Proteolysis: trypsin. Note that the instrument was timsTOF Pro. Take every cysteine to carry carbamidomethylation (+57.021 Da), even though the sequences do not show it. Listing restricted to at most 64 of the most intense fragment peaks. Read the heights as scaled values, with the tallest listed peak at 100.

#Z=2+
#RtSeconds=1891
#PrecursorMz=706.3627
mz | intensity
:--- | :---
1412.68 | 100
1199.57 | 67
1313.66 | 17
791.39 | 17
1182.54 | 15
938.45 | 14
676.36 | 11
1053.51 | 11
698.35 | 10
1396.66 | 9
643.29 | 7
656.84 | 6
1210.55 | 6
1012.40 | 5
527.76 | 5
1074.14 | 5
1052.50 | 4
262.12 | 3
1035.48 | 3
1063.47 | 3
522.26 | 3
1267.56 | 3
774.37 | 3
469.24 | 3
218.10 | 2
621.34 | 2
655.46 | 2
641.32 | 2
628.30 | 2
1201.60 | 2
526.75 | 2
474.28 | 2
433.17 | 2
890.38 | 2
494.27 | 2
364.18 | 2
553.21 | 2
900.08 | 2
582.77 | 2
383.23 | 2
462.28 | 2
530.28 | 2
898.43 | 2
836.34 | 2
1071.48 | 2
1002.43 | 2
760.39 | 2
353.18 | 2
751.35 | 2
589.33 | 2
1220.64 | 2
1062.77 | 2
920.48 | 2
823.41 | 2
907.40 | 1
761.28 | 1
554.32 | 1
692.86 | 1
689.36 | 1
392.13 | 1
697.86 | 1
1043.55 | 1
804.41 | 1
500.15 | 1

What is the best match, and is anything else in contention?
#1 VLFNFDSENAKK	secure

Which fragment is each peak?
474.28 b4, 526.75 y9^2, 589.33 y5, 621.34 b5, 656.84 y11^2, 676.36 y6, 697.86 prec-NH3^2, 774.37 y7-NH3, 791.39 y7, 823.41 b7, 938.45 y8, 1035.48 y9-NH3, 1052.50 y9, 1182.54 y10-NH3, 1199.57 y10